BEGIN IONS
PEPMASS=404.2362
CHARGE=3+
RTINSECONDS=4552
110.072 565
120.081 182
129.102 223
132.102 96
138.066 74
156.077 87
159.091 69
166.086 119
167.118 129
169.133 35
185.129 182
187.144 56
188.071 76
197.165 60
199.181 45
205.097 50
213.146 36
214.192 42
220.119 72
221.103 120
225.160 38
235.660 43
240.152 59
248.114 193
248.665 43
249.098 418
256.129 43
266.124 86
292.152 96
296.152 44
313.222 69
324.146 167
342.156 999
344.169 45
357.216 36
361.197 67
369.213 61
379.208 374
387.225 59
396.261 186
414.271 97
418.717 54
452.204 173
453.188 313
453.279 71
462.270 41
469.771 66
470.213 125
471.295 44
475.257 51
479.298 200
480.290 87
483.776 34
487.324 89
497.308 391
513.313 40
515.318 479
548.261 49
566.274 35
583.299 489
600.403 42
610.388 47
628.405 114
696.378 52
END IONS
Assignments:
mz,ion
205.097,y1
342.156,y2
470.213,y3
583.299,y4
292.152,y4++
696.378,y5
313.222,b3
414.271,b4
515.318,b5
628.405,b6
324.146,y2-H2O
452.204,y3-H2O
453.188,y3-NH3
566.274,y4-NH3
225.160,b2-NH3
396.261,b4-H2O
497.308,b5-H2O
610.388,b6-H2O
214.192,a2
487.324,a5
600.403,a6
185.129,int(LA)
266.124,int(QH)
379.208,int(LQH)
387.225,int(LATT)
110.072,H immonium
159.091,W immonium
Matches:
1. KLATTILQHW 0.99
PTMs: none | Chemical formula: C57H91N15O14 | Calculated monoisotopic mass: 1209.6870 Da | Mass error: -0.2 ppm | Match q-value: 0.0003 | Protein match: DNA-dependent protein kinase catalytic subunit (PRKDC, P78527) | Taxon: Homo sapiens | Measured neutral mass: 1209.687 Da

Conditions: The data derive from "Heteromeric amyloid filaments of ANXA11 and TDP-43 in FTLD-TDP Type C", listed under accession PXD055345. Species sampled: Homo sapiens. Conditions of this sample: material: prefrontal cortex, sarkosyl-insoluble filament extract; clinical group: FTLD-TDP type C; extract: sarkosyl-insoluble, chymotrypsin digest; fraction: 3. Cleaved with chymotrypsin. Setup: Q Exactive Plus, HCD.